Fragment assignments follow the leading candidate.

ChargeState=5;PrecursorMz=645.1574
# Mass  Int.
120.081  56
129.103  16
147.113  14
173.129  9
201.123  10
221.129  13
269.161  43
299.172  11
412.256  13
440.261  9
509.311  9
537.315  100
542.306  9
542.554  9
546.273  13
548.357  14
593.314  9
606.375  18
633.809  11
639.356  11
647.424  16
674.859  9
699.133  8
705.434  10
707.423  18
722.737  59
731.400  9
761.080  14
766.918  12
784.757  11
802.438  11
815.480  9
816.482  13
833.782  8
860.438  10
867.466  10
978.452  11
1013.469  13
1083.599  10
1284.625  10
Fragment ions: 147.11 = y1; 606.38 = y11(2+); 1083.60 = y19(2+); 722.74 = y19(3+); 761.08 = y20(3+); 784.76 = y21(3+); 833.78 = y22(3+); 867.47 = y23(3+); 299.17 = b3; 412.26 = b4; 509.31 = b5; 129.10 = y1-H2O; 705.43 = b7-H2O; 120.08 = imm F
Proposed peptide: QGLLPLTFADPSDYNKIHPVDKLTIQGLK (90%)
Modified residues: none
Matched intensity: 39%
Cleavages seen: 10 of 28
Protein: Aconitate hydratase, mitochondrial (Aco2, Q99KI0)
Position in protein: 702-730
Probably mixed in: DNHLLGTFDLTGIPPAPR [z=3] - 440.26 = y4; 537.32 = y5; 707.42 = y7; 1013.47 = b9; 1284.63 = b12

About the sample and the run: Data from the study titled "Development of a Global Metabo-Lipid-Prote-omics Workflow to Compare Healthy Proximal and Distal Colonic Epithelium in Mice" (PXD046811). Organism(s): Mus musculus. Experimental condition: genotype: wild type; health: healthy. The digest was prepared with trypsin. Which instrument and fragmentation? Q Exactive HF-X and HCD.